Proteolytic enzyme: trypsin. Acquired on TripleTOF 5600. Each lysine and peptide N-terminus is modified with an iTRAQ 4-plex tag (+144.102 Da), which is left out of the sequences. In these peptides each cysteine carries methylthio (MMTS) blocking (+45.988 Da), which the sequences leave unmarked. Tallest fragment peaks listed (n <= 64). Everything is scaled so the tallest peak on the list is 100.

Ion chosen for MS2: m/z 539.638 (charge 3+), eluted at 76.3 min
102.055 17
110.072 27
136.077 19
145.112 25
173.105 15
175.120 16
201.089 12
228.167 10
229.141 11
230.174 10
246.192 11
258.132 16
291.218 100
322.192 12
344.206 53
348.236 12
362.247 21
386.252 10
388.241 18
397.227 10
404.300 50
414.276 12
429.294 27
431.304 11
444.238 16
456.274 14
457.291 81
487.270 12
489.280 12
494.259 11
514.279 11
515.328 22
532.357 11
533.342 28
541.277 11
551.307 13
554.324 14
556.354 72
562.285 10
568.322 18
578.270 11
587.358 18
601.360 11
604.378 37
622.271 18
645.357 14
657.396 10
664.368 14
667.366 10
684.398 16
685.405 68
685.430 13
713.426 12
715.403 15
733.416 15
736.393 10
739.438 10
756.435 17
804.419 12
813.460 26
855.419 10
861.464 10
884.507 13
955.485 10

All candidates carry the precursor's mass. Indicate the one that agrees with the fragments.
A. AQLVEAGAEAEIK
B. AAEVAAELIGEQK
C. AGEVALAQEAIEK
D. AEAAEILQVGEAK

Option A, AQLVEAGAEAEIK. Matched ions (b and y): 13 for A, 2 for B, 8 for C and 4 for D.

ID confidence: confident, 99%
Fragment ions: 291.22 y1; 457.29 b3; 556.35 b4; 685.41 b5; 344.21 b2; 404.30 y2; 604.38 y4; 533.34 y3; 429.29 a3; 813.46 b7; 515.33 y3-H2O; 587.36 y4-NH3; 756.44 b6; 102.06 E immonium; 733.42 y5; 715.40 y5-H2O; 884.51 b8; 201.09 internal-EA; 861.46 y7